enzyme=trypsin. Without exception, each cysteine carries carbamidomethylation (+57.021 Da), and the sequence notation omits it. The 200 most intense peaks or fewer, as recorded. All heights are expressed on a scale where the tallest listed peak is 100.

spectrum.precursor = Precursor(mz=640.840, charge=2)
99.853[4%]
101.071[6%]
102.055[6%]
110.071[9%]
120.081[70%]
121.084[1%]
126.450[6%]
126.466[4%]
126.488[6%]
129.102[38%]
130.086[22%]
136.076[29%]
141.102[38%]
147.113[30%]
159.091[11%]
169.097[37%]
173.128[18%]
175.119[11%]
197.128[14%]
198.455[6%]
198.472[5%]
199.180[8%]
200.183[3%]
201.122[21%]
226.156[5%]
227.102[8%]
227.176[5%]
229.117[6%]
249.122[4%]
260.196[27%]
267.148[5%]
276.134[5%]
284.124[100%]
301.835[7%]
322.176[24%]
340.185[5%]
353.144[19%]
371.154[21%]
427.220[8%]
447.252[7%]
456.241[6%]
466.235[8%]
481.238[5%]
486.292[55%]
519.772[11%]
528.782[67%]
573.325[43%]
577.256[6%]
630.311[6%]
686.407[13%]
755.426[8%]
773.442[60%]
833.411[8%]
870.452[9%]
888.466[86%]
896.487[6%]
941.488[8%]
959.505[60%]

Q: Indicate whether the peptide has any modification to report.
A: Yes, it is modified: cyclisation to pyroglutamate on the N-terminus.

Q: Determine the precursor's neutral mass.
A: 1279.665 Da, from (m/z − 1.00728) × 2.

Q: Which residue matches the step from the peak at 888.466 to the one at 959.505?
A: Between the peaks lies a gap of 71.039, matching alanine (A), for which the residue mass is 71.037.

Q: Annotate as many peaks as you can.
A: 147.113 [y1], 260.196 [y2], 486.292 [y4], 573.325 [y5], 686.407 [y6], 773.442 [y7], 888.466 [y8], 959.505 [y9], 528.782 [y10²⁺], 322.176 [b3], 129.102 [y1-H2O], 130.086 [y1-NH3], 755.426 [y7-H2O], 870.452 [y8-H2O], 941.488 [y9-H2O], 519.772 [y10-H2O²⁺], 577.256 [b6-H2O], 197.128 [a2], 141.102 [int. PA-CO], 169.097 [int. PA], 173.128 [int. SL-CO], 201.122 [int. SL], 227.102 [int. PE], 284.124 [int. PAD], 340.185 [int. PEL], 371.154 [int. PADS], 427.220 [int. LSPE], 101.071 [immonium Q], 102.055 [immonium E]

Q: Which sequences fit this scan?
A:
  [Gln->pyro-Glu]-QLPADSLSPELK (almost certain, 99%)